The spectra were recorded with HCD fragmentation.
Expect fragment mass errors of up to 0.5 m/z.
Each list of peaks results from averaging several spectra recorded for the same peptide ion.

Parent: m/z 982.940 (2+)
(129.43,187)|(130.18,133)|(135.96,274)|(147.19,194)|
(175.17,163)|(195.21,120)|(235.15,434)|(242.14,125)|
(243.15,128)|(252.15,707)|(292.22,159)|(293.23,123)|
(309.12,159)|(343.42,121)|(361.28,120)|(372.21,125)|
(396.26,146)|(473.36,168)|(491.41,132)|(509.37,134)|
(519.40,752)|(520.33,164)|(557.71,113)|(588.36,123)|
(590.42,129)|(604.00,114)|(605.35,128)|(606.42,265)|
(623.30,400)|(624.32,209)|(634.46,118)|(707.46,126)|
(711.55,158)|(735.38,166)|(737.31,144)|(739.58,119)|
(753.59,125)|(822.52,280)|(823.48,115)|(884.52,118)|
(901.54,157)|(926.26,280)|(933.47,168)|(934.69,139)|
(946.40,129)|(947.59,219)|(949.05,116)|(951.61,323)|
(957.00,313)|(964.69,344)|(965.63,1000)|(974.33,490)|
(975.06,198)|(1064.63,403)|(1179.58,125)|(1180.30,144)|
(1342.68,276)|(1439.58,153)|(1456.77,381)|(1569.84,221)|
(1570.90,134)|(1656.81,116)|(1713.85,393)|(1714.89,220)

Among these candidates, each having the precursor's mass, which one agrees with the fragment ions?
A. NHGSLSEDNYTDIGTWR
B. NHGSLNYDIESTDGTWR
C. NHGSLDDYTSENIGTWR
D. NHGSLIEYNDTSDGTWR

Candidate B, NHGSLNYDIESTDGTWR. Counting the matched b and y ions gives 12 for A, 22 for B, 14 for C and 14 for D.

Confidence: very strong, 99%
Fragment assignments: [(519.40, "y4"), (252.15, "b2"), (974.33, "prec-H2O²⁺"), (235.15, "b2-NH3"), (1064.63, "y9"), (623.30, "b6"), (1713.85, "y15"), (1456.77, "y12"), (951.61, "y8"), (822.52, "y7"), (926.26, "y16²⁺"), (1342.68, "y11"), (606.42, "b6-NH3"), (1569.84, "y13"), (1714.89, "y15 isotope"), (624.32, "b6 isotope"), (735.38, "y6"), (520.33, "y4 isotope"), (175.17, "y1"), (292.22, "b3-NH3"), (309.12, "b3"), (901.54, "b8"), (396.26, "b4"), (509.37, "b5"), (1570.90, "y13 isotope"), (491.41, "b5-H2O"), (590.42, "y10²⁺"), (605.35, "b6-H2O"), (1179.58, "y10"), (361.28, "y2"), (884.52, "b8-NH3"), (634.46, "y5"), (1656.81, "y14"), (823.48, "y7 isotope")]